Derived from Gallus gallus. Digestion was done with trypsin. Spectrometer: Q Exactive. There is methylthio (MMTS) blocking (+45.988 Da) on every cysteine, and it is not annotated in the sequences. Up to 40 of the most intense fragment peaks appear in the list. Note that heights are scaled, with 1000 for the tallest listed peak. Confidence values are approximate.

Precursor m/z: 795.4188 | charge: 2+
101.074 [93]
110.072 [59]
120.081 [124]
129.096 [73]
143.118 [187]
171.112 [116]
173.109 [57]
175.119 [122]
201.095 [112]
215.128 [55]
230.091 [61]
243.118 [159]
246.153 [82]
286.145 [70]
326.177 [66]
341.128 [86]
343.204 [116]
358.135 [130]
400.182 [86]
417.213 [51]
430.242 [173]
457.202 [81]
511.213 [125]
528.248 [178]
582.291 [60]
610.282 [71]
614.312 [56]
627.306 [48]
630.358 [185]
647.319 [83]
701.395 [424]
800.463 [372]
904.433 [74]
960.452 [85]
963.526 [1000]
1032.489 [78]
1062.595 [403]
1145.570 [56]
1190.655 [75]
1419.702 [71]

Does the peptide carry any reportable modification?
No, there is none to report.

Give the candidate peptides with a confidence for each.
1) AVDNQVYVATVSPAR | 0.99

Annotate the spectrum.
175.119 → y1
246.153 → y2
343.204 → y3
430.242 → y4
630.358 → y6
701.395 → y7
800.463 → y8
963.526 → y9
1062.595 → y10
1190.655 → y11
1419.702 → y13
171.112 → b2
286.145 → b3
400.182 → b4
528.248 → b5
627.306 → b6
326.177 → y3-NH3
511.213 → b5-NH3
610.282 → b6-NH3
143.118 → a2
358.135 → internal-DNQ
457.202 → internal-VDNQ

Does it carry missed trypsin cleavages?
Missed sites: 0.